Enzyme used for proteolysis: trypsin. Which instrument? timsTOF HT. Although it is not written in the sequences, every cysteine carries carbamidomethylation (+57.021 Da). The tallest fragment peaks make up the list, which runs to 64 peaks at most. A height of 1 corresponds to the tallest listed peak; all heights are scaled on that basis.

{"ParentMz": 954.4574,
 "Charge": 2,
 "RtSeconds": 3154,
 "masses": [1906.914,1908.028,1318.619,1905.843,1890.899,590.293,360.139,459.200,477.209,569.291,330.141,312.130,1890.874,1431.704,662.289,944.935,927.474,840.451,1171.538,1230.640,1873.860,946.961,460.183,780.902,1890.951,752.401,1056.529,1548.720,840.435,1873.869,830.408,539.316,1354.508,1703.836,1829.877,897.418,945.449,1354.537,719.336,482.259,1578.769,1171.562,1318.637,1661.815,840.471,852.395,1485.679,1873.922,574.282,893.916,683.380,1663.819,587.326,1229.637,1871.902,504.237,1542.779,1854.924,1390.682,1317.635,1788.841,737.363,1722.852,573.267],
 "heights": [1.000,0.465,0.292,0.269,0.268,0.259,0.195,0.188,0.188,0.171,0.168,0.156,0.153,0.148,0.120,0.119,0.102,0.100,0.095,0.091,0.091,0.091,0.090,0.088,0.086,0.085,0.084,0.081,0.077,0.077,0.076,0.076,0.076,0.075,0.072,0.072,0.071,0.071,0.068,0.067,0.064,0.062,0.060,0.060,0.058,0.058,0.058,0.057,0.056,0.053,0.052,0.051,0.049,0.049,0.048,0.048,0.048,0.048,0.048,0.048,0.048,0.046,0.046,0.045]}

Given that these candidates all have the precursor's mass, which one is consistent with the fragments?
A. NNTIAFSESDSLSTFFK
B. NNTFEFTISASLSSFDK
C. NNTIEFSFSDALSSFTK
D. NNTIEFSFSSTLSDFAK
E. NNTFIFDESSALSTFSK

E
Count of matched b and y ions: 3 for A, 5 for B, 6 for C, 4 for D and 15 for E.

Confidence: high, 99%
Identified fragments: 312.13 = b3-H2O | 330.14 = b3 | 459.20 = b4-H2O | 460.18 = b4-NH3 | 477.21 = b4 | 482.26 = y4 | 569.29 = y5 | 573.27 = b5-NH3 | 590.29 = b5 | 737.36 = b6 | 840.45 = y8 | 852.40 = b7 | 897.42 = y16^2+ | 927.47 = y9 | 945.45 = prec-H2O^2+ | 1056.53 = y10 | 1171.54 = y11 | 1318.62 = y12 | 1431.70 = y13 | 1578.77 = y14 | 1661.82 = y15-H2O